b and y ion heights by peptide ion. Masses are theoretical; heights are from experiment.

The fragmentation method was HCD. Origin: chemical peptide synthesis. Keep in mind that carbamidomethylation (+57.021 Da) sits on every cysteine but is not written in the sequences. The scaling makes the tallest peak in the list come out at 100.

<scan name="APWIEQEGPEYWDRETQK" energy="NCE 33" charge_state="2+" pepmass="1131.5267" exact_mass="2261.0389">
<mz_array>147.113 169.097 275.171 355.176 376.219 468.261 505.262 597.303 661.363 676.318 725.362 776.390 833.379 854.404 897.900 954.442 962.469 1047.482 1058.474 1096.008 1125.532 1137.521 1351.628 1408.649 1537.692 1665.750 1794.793</mz_array>
<intensity_array>3 27 3 100 9 34 4 27 45 3 14 16 8 20 9 18 24 17 4 31 22 3 29 61 18 5 5</intensity_array>
<annotation>"y1" "b2" "y2" "b3" "y3" "b4" "y4" "b5" "y5" "y10++" "b6" "y6" "y13++" "b7" "y14++" "y15++" "y7" "y16++" "b17++" "y17++" "y8" "b10" "y10" "y11" "y12" "y13" "y14"</annotation>
</scan>

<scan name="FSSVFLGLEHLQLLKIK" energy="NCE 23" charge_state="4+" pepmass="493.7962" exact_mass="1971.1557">
<mz_array>147.113 235.108 260.197 322.140 388.292 412.268 421.208 431.275 468.969 496.834 517.992 551.015 561.356 568.277 580.026 609.036 617.898 646.408 702.951 738.382 776.485 826.019</mz_array>
<intensity_array>2 12 1 1 2 2 6 13 8 4 12 3 8 12 10 8 6 100 32 1 31 3</intensity_array>
<annotation>"y1" "b2" "y2" "b3" "y3" "y10+++" "b4" "y11+++" "y12+++" "y8++" "y13+++" "y14+++" "y9++" "b5" "y15+++" "y16+++" "y10++" "y11++" "y12++" "b7" "y13++" "y14++"</annotation>
</scan>

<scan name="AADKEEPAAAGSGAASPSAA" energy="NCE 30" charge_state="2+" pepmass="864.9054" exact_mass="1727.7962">
<mz_array>143.081 161.092 248.124 258.108 345.177 386.203 432.209 503.246 506.241 515.246 578.267 613.786 631.305 644.289 649.305 692.821 718.337 741.341 775.358 784.863 812.378 820.382 846.395 883.416 954.453 1011.474 1085.522 1098.506 1155.528 1226.565 1297.602 1384.634</mz_array>
<intensity_array>2 4 7 2 100 2 22 4 2 8 5 8 3 26 5 5 3 14 4 3 10 2 6 15 15 4 8 3 3 7 13 25</intensity_array>
<annotation>"b2" "y2" "y3" "b3" "y4" "b4" "y5" "y6" "b11++" "b5" "b13++" "b14++" "y8" "b6" "b15++" "b16++" "y9" "b7" "y10" "b18++" "b8" "b19++" "y11" "b9" "b10" "b11" "y14" "b12" "b13" "b14" "b15" "b16"</annotation>
</scan>

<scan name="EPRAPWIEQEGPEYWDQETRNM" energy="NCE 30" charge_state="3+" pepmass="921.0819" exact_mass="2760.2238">
<mz_array>150.058 227.103 264.101 369.190 383.204 420.202 425.732 447.193 454.241 490.253 521.250 540.232 551.294 554.283 618.804 621.764 647.315 650.293 695.841 734.812 737.373 760.362 763.322 778.351 841.894 850.457 893.378 979.500 1079.458 1107.558 1236.601 1242.521 1249.572 1293.622 1371.563 1390.675 1468.616 1519.718 1525.638 1654.680 1682.781</mz_array>
<intensity_array>4 41 11 2 10 29 7 7 15 9 48 4 3 8 8 3 7 32 4 31 43 7 12 65 6 65 100 45 92 31 39 54 5 35 12 2 29 7 28 9 3</intensity_array>
<annotation>"y1" "b2" "y2" "b6++" "b3" "y3" "b7++" "y7++" "b4" "b8++" "y4" "y8++" "b5" "b9++" "b10++" "y9++" "b11++" "y5" "b12++" "y11++" "b6" "b13++" "y12++" "y6" "b14++" "b7" "y7" "b8" "y8" "b9" "b10" "y9" "b20++" "b11" "y10" "b12" "y11" "b13" "y12" "y13" "b14"</annotation>
</scan>

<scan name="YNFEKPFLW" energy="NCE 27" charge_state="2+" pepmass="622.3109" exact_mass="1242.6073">
<mz_array>205.097 278.114 318.181 425.182 465.250 483.758 520.266 540.779 554.225 562.302 682.320 690.397 779.372 819.440 926.441 966.508 1039.525 1080.551</mz_array>
<intensity_array>86 89 24 12 2 6 3 1 10 41 4 26 1 36 18 100 55 25</intensity_array>
<annotation>"y1" "b2" "y2" "b3" "y3" "y7++" "b8++" "y8++" "b4" "y4" "b5" "y5" "b6" "y6" "b7" "y7" "b8" "y8"</annotation>
</scan>

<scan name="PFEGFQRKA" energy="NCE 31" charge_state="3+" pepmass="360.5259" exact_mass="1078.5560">
<mz_array>218.150 245.128 325.193 353.703 374.171 374.251 418.225 431.193 491.759 502.310 649.378 706.399 835.442</mz_array>
<intensity_array>4 15 4 16 5 16 8 7 6 37 14 100 35</intensity_array>
<annotation>"y2" "b2" "y5++" "y6++" "b3" "y3" "y7++" "b4" "y8++" "y4" "y5" "y6" "y7"</annotation>
</scan>

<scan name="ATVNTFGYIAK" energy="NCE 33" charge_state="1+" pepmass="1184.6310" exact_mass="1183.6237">
<mz_array>147.113 173.092 218.150 331.234 386.203 487.251 494.297 551.319 634.320 691.341 698.387 799.435 854.404 913.478 967.488 1012.546</mz_array>
<intensity_array>9 7 44 32 15 25 50 100 10 26 52 35 27 30 11 12</intensity_array>
<annotation>"y1" "b2" "y2" "y3" "b4" "b5" "y4" "y5" "b6" "b7" "y6" "y7" "b8" "y8" "b9" "y9"</annotation>
</scan>

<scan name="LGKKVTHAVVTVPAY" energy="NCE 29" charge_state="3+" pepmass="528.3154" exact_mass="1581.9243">
<mz_array>171.113 182.081 253.118 299.208 350.171 382.742 418.261 467.795 517.329 526.371 567.853 617.388 627.419 665.914 701.432 764.478 835.515 934.583 1033.652 1134.699 1233.768</mz_array>
<intensity_array>2 95 13 2 74 2 10 33 36 1 78 100 1 10 19 2 2 5 4 2 2</intensity_array>
<annotation>"b2" "y1" "y2" "b3" "y3" "b7++" "b8++" "b9++" "b10++" "b5" "b11++" "b12++" "b6" "b13++" "b14++" "b7" "b8" "b9" "b10" "b11" "b12"</annotation>
</scan>

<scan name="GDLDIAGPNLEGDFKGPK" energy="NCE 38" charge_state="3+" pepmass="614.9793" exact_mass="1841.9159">
<mz_array>147.113 173.056 244.166 286.140 301.187 401.167 429.282 495.766 514.251 552.788 576.350 601.314 629.825 665.344 691.377 721.886 748.399 877.441 990.525 1104.568 1201.621 1258.643 1329.680</mz_array>
<intensity_array>7 24 18 29 63 40 20 2 5 7 37 34 21 18 8 2 92 100 54 31 9 10 5</intensity_array>
<annotation>"y1" "b2" "y2" "b3" "y3" "b4" "y4" "y9++" "b5" "y10++" "y5" "y11++" "y12++" "y13++" "y6" "y14++" "y7" "y8" "y9" "y10" "y11" "y12" "y13"</annotation>
</scan>

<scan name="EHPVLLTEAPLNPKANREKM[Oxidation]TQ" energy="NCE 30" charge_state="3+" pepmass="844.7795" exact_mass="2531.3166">
<mz_array>147.076 248.124 267.109 364.162 463.230 495.766 523.254 576.314 609.817 666.838 689.398 771.906 790.446 807.425 871.946 919.488 922.470 979.012 990.525 993.478 1035.554 1085.089 1133.615 1218.626 1332.669 1445.753 1542.806 1613.843</mz_array>
<intensity_array>1 2 100 5 8 1 1 7 10 2 5 13 3 11 8 2 23 19 5 5 19 4 69 9 3 1 6 2</intensity_array>
<annotation>"y1" "y2" "b2" "b3" "b4" "b9++" "y4" "b5" "y10++" "y11++" "b6" "y13++" "b7" "y14++" "y15++" "b8" "y16++" "y17++" "b9" "y8" "y18++" "y19++" "y20++" "y10" "y11" "y12" "y13" "y14"</annotation>
</scan>

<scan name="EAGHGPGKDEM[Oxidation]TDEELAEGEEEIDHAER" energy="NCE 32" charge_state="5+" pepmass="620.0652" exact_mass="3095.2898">
<mz_array>175.119 201.087 256.632 258.108 304.162 314.146 370.688 375.199 395.167 435.209 452.189 462.204 499.731 512.258 563.235 564.252 592.763 606.263 613.759 627.284 657.284 671.272 692.802 700.288 734.358 735.794 740.369 749.344 786.317 788.320 800.315 813.866 849.385 856.857 869.411 892.376 978.428 998.454 1125.463 1127.496 1184.518 1226.511 1313.560</mz_array>
<intensity_array>16 19 6 6 9 6 11 23 11 12 10 1 27 48 2 12 100 3 4 57 54 23 53 2 3 24 33 6 9 2 64 1 3 12 23 3 3 18 3 3 9 1 1</intensity_array>
<annotation>"y1" "b2" "y4++" "b3" "y2" "y5++" "y6++" "y3" "b4" "y7++" "b5" "y12+++" "y8++" "y4" "b11++" "y9++" "y10++" "b7" "b12++" "y5" "y11++" "b13++" "y12++" "b20+++" "b8" "b14++" "y6" "y13++" "b22+++" "y20+++" "b15++" "y14++" "b9" "b16++" "y7" "b17++" "b10" "y8" "b11" "y9" "y10" "b12" "y11"</annotation>
</scan>

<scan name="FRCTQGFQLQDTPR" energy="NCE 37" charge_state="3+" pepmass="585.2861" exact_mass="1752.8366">
<mz_array>175.119 272.172 304.177 347.160 373.219 375.671 449.205 464.207 488.246 513.235 565.255 616.305 693.314 729.389 750.335 857.448 897.404 1004.516 1025.462 1061.537 1138.546</mz_array>
<intensity_array>29 36 10 2 77 6 2 5 56 2 11 100 28 95 72 29 42 6 27 7 4</intensity_array>
<annotation>"y1" "y2" "b2" "b5++" "y3" "b6++" "b7++" "b3" "y4" "b8++" "b4" "y5" "b5" "y6" "b6" "y7" "b7" "y8" "b8" "y9" "b9"</annotation>
</scan>

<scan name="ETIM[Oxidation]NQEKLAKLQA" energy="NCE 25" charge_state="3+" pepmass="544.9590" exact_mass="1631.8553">
<mz_array>218.114 231.098 322.211 331.198 386.258 450.779 459.293 514.809 530.330 571.830 643.414 645.348 651.840 701.890 708.382 752.414 771.509</mz_array>
<intensity_array>4 6 2 3 8 6 5 10 13 82 9 100 1 44 1 5 1</intensity_array>
<annotation>"y2" "b2" "y6++" "y3" "y7++" "y8++" "y4" "y9++" "y5" "y10++" "y6" "y11++" "b11++" "y12++" "b12++" "y13++" "y7"</annotation>
</scan>